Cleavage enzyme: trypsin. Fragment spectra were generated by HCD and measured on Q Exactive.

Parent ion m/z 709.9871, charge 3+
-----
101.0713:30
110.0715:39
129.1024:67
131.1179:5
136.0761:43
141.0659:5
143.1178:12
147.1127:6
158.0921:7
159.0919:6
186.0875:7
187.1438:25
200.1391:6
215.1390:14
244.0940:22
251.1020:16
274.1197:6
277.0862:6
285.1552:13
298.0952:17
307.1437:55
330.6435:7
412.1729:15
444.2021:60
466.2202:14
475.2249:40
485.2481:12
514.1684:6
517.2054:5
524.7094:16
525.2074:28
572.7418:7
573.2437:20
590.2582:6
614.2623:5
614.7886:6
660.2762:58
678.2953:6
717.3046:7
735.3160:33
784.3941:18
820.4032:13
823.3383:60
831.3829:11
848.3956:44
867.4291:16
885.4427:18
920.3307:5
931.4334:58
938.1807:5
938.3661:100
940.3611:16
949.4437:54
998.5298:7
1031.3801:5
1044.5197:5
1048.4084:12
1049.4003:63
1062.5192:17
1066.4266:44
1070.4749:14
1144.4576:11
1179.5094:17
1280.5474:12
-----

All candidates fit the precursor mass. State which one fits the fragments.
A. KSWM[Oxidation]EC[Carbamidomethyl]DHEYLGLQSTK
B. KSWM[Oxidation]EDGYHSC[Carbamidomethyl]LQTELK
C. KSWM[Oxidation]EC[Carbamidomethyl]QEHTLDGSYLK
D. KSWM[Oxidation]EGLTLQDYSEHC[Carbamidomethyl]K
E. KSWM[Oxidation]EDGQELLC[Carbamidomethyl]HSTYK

Option: D; peptide: KSWM[Oxidation]EGLTLQDYSEHC[Carbamidomethyl]K.

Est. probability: 99%
Interpreted peaks: Q immonium at 101.0713, H immonium at 110.0715, y1-H2O at 129.1024, Y immonium at 136.0761, y1 at 147.1127, W immonium at 159.0919, int(LT-CO) at 187.1438, int(LT) at 215.1390, int(QD) at 244.0940, int(YS) at 251.1020, int(SW) at 274.1197, int(M[Oxidation]E) at 277.0862, int(HC[Carbamidomethyl]) at 298.0952, y2 at 307.1437, y5++ at 330.6435, y6++ at 412.1729, y3 at 444.2021, b8-H2O++ at 466.2202, b8++ at 475.2249, b4-CH4SO at 485.2481, int(SEHC[Carbamidomethyl]) at 514.1684, int(YSEH) at 517.2054, y8-H2O++ at 524.7094, y8-NH3++ at 525.2074, y4 at 573.2437, y9++ at 590.2582, y5 at 660.2762, b5 at 678.2953, b6-H2O at 717.3046, b6 at 735.3160, b7-CH4SO at 784.3941, a7 at 820.4032, y6 at 823.3383, b7 at 848.3956, b8-CH4SO at 885.4427, b8-H2O at 931.4334, y7 at 938.3661, b8 at 949.4437, b9-CH4SO at 998.5298, b9-H2O at 1044.5197, y8-H2O at 1048.4084, y8-NH3 at 1049.4003, b9 at 1062.5192, y8 at 1066.4266, y9 at 1179.5094, y10 at 1280.5474